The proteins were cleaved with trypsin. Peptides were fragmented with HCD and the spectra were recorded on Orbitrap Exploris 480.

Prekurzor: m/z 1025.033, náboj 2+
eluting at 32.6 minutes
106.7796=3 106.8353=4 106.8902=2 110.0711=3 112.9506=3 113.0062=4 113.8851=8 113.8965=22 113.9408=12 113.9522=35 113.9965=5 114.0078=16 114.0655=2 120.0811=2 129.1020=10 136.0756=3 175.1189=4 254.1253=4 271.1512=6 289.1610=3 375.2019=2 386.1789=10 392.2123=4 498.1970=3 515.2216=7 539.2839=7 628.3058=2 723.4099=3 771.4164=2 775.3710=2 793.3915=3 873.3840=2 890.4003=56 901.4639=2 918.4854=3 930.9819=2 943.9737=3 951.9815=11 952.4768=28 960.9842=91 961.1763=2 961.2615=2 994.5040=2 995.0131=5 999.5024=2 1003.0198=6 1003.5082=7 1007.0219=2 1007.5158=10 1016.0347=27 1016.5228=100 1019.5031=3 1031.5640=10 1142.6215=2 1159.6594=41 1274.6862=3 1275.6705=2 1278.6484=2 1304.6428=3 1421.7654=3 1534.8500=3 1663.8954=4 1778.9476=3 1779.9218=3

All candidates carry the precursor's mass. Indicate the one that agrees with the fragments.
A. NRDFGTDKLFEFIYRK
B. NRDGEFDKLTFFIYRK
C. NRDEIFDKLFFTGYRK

C, namely NRDEIFDKLFFTGYRK. Matched b and y ions: 4 for A, 4 for B and 16 for C.

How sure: confident, 99%
Fragment matches: 120.08 (imm. F), 129.10 (y1-18), 136.08 (imm. Y), 254.13 (b2-17), 271.15 (b2), 386.18 (b3), 498.20 (b4-17), 515.22 (b4), 628.31 (b5), 771.42 (y6), 775.37 (b6), 873.38 (b7-17), 890.40 (b7), 901.46 (y7-17), 918.49 (y7), 951.98 (b15^2+), 1016.03 (precursor-18^2+), 1016.52 (precursor-17^2+), 1031.56 (y8), 1159.66 (y9), 1274.69 (y10), 1278.65 (b10), 1421.77 (y11), 1534.85 (y12), 1663.90 (y13)